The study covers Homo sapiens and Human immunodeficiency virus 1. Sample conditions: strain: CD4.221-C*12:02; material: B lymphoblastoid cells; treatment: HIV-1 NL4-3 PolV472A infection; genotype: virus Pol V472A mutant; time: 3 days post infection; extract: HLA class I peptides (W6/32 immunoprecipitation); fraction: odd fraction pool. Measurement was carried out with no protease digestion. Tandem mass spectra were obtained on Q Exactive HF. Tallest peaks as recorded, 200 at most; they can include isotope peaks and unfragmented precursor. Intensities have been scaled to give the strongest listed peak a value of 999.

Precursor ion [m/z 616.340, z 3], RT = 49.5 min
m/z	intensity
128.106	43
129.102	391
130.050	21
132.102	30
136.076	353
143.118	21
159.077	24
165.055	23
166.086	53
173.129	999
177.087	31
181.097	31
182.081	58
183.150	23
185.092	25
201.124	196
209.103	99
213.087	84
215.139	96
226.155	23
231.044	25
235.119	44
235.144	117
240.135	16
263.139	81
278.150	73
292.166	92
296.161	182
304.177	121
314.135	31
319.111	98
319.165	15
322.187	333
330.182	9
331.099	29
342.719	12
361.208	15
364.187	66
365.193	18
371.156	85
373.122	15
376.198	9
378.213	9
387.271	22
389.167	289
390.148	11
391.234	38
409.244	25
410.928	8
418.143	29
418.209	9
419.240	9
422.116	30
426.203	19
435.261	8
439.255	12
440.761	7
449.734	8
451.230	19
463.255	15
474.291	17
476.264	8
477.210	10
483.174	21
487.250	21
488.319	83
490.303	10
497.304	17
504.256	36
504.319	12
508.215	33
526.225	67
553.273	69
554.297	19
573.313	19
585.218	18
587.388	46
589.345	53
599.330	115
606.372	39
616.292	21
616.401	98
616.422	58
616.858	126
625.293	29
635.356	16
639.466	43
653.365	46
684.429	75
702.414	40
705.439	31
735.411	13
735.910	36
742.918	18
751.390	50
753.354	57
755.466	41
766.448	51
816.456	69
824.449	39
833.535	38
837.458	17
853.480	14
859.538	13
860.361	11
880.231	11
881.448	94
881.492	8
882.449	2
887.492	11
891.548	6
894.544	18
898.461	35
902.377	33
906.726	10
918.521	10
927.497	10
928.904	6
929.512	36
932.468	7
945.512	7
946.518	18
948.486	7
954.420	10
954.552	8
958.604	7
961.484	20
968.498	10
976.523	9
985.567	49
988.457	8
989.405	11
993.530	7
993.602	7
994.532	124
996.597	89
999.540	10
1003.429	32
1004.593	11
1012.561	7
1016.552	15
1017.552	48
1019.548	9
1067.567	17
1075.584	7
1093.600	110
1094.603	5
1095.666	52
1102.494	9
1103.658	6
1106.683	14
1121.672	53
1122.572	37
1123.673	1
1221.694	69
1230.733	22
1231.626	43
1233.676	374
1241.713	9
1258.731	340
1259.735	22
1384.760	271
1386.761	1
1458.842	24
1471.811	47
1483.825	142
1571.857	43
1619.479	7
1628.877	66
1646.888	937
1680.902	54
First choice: SIYVYKVLKQVHPDTG
ID confidence: 99%
Intensity explained: 47%
Bonds covered: 12 of 15
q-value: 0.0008
What each peak is: 136.076 -> imm(Y); 159.077 -> y2-H2O; 173.129 -> a2; 177.087 -> y2; 185.092 -> int(PD-CO); 201.124 -> b2; 213.087 -> int(PD); 235.119 -> int(HP); 235.144 -> int(YV-CO); 263.139 -> int(YV); 292.166 -> int(YK); 314.135 -> int(PDT); 364.187 -> b3; 365.193 -> int(QVH); 371.156 -> y4-H2O; 389.167 -> y4; 391.234 -> int(VYK); 426.203 -> int(YVY); 435.261 -> a4; 463.255 -> b4; 490.303 -> int(VYKV); 504.319 -> int(YKVL); 508.215 -> y5-H2O; 526.225 -> y5; 554.297 -> int(YVYK); 625.293 -> y6; 753.354 -> y7; 853.480 -> b7; 881.448 -> y8; 882.449 -> y8 iso1; 976.523 -> y9-H2O; 994.532 -> y9; 1075.584 -> y10-H2O; 1093.600 -> y10; 1094.603 -> y10 iso1; 1221.694 -> y11; 1384.760 -> y12; 1458.842 -> b12; 1483.825 -> y13; 1628.877 -> y14-H2O; 1646.888 -> y14